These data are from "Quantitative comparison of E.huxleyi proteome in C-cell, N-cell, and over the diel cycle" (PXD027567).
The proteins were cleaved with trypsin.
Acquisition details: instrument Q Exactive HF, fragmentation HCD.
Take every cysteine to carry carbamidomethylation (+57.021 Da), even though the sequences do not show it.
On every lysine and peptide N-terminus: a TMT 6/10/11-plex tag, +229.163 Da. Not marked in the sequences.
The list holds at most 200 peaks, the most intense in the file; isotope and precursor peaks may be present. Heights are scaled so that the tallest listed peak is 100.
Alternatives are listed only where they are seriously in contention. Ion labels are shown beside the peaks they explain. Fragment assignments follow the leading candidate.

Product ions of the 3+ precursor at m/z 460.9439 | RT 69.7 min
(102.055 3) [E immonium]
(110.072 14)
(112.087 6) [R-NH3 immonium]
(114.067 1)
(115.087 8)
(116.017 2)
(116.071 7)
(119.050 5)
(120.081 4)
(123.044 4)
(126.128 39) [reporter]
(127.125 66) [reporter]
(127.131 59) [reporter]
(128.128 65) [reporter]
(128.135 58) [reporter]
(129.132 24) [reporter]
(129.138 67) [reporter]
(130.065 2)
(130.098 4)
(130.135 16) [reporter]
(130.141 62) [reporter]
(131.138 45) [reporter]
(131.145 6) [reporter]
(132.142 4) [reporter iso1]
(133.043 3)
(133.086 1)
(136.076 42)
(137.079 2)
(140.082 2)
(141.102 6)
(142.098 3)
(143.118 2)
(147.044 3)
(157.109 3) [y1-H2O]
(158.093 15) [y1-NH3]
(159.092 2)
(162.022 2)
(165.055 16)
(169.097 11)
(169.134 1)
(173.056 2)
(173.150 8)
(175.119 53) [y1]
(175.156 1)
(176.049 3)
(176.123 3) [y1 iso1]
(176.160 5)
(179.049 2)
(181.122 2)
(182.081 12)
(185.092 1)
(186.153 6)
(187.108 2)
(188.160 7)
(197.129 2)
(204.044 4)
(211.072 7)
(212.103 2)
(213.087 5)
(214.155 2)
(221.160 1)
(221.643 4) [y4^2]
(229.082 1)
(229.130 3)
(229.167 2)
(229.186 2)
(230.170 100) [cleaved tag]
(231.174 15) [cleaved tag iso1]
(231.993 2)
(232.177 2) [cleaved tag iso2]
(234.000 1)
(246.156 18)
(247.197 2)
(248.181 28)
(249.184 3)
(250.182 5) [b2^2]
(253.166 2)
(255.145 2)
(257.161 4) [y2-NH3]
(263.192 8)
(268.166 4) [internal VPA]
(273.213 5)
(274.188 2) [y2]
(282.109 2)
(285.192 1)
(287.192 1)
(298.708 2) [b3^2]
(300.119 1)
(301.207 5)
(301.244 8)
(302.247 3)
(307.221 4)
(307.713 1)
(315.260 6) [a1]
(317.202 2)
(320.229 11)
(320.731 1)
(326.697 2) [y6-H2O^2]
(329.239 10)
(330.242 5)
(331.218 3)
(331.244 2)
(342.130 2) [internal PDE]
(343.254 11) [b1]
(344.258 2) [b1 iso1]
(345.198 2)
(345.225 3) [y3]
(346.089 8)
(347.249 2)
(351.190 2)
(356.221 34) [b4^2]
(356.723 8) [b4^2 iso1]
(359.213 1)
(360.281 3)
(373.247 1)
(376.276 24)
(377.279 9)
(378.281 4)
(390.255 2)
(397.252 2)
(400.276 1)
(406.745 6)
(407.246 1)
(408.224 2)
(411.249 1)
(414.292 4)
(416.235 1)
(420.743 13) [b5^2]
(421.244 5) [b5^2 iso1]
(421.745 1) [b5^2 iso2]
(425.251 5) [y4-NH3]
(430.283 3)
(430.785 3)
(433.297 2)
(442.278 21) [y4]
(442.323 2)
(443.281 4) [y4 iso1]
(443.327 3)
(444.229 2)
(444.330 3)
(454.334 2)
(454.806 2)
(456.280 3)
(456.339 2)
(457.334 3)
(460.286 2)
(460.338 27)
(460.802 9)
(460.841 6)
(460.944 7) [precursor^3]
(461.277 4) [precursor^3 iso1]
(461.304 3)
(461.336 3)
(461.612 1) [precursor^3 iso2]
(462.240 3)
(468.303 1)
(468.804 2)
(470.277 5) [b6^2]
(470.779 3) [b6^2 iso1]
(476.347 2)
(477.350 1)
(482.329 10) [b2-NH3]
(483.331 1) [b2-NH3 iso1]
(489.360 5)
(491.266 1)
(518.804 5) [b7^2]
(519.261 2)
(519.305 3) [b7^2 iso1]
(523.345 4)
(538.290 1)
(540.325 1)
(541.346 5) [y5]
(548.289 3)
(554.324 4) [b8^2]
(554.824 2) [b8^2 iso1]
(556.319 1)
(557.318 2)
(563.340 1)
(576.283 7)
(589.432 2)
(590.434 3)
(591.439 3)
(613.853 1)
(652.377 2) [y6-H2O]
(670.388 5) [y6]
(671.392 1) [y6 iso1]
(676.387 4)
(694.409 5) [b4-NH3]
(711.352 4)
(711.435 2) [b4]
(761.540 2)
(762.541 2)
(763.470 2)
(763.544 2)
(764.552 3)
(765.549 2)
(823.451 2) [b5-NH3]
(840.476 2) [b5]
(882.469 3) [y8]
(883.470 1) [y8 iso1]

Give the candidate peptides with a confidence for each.
LRPDEVPAVR (prob. 99%)

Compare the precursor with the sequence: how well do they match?
Taking 460.9435 as the calculated m/z, the error equals +0.8 ppm.